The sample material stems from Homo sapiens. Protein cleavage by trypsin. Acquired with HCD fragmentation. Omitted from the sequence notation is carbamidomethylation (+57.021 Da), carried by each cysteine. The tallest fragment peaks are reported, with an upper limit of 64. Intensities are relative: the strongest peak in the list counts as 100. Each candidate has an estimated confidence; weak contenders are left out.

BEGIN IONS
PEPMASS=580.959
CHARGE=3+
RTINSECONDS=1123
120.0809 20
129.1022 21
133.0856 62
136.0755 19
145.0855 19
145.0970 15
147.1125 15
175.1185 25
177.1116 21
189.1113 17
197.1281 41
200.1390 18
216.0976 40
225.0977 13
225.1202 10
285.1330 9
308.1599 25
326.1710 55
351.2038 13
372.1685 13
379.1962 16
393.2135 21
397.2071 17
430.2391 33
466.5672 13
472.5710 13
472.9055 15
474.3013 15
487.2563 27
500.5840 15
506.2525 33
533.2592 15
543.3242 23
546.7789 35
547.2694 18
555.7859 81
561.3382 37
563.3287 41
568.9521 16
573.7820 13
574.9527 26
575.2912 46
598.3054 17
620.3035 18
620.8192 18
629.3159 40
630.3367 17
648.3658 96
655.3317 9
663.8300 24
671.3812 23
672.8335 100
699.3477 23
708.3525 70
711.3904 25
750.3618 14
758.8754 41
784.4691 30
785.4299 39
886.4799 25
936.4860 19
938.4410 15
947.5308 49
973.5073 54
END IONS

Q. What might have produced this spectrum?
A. [Gln->pyro-Glu]-QLTASFHSTHSSLVSR, probability 0.99

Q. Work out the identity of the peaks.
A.
m/z 120.0809: Imm-F
m/z 175.1185: y1
m/z 197.1281: a2
m/z 225.0977: internal HS
m/z 225.1202: b2
m/z 285.1330: internal FH
m/z 308.1599: b3-H2O
m/z 326.1710: b3
m/z 372.1685: internal SFH
m/z 379.1962: b4-H2O
m/z 393.2135: y7²⁺
m/z 397.2071: b4
m/z 472.5710: y13³⁺
m/z 472.9055: y13³⁺ 13C
m/z 474.3013: y4
m/z 487.2563: y9²⁺
m/z 506.2525: y14³⁺
m/z 543.3242: y5-H2O
m/z 546.7789: y10-H2O²⁺
m/z 547.2694: y10-NH3²⁺
m/z 555.7859: y10²⁺
m/z 561.3382: y5
m/z 574.9527: precursor-H2O³⁺
m/z 575.2912: precursor-NH3³⁺
m/z 620.3035: y11-H2O²⁺
m/z 629.3159: y11²⁺
m/z 648.3658: y6
m/z 663.8300: y12-H2O²⁺
m/z 672.8335: y12²⁺
m/z 699.3477: y13-H2O²⁺
m/z 708.3525: y13²⁺
m/z 750.3618: b7-H2O
m/z 758.8754: y14²⁺
m/z 785.4299: y7
m/z 886.4799: y8
m/z 938.4410: b9-H2O
m/z 973.5073: y9